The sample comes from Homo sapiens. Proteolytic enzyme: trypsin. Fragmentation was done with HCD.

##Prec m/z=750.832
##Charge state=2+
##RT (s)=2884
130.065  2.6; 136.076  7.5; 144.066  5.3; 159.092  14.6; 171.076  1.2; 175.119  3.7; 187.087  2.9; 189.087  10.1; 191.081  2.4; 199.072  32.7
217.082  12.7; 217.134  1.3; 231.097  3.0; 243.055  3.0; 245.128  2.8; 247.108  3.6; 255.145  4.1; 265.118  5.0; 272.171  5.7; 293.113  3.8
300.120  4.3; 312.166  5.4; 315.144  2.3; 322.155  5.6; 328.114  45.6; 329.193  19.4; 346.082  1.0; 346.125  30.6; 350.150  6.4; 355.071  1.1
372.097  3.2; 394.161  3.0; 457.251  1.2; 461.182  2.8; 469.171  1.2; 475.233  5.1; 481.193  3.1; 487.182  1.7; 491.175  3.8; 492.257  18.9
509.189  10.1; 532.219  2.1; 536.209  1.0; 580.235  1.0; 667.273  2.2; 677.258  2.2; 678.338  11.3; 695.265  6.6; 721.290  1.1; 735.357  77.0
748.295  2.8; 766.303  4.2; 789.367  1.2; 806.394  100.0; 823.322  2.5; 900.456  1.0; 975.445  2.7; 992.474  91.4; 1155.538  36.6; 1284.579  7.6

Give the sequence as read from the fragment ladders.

The precursor ion at m/z 750.832 carries charge 2+, so its neutral mass is 1499.649 Da.

The y series goes from the C-terminus, and its starting value is water plus a proton (19.018):
y1 175.119: +156.101 = R
y2 272.171: +97.052 = P
y3 329.193: +57.022 = G
y4 492.257: +163.064 = Y
y5 678.338: +186.081 = W
y6 735.357: +57.019 = G
y7 806.394: +71.037 = A
y8 992.474: +186.080 = W
y9 1155.538: +163.064 = Y
y10 1284.579: +129.041 = a mass that would fit E
Last y ion to whole peptide (MH+): 216.08 = a gap that may be D + T, or E + S (this step gives no order)

b series, read from the N-terminus, starting from a proton (1.007):
b2 217.082: +216.075 = a gap that may be D + T, or E + S (this step gives no order)
b3 346.125: +129.043 = a mass that would fit E
b4 509.189: +163.064 = Y
b5 695.265: +186.076 = W
b6 766.303: +71.038 = A
b7 823.322: +57.019 = G

Result: [216.075][129.043]YWAGWYGPR, incomplete where a mass is shown.

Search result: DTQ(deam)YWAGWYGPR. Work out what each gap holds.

216.075 = DT (calculated 216.075)
129.043 = Q(deam) (calculated 129.043)
The peptide's calculated mass is 1499.647 Da.

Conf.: secure
Peaks accounted for:
m/z 136.076: Imm-Y
m/z 159.092: Imm-W
m/z 175.119: y1
m/z 189.087: a2
m/z 199.072: b2-18
m/z 217.082: b2
m/z 231.097: int(TQ(deam))
m/z 255.145: y2-17
m/z 265.118: int(Q(deam)Y-28)
m/z 272.171: y2
m/z 293.113: int(Q(deam)Y)
m/z 312.166: y3-17
m/z 315.144: int(WAG)
m/z 322.155: int(YW-28)
m/z 328.114: b3-18
m/z 329.193: y3
m/z 346.125: b3
m/z 350.150: int(YW)
m/z 394.161: int(TQ(deam)Y)
m/z 475.233: y4-17
m/z 481.193: a4
m/z 491.175: b4-18
m/z 492.257: y4
m/z 509.189: b4
m/z 667.273: a5
m/z 677.258: b5-18
m/z 678.338: y5
m/z 695.265: b5
m/z 735.357: y6
m/z 748.295: b6-18
m/z 766.303: b6
m/z 789.367: y7-17
m/z 806.394: y7
m/z 823.322: b7
m/z 975.445: y8-17
m/z 992.474: y8
m/z 1155.538: y9
m/z 1284.579: y10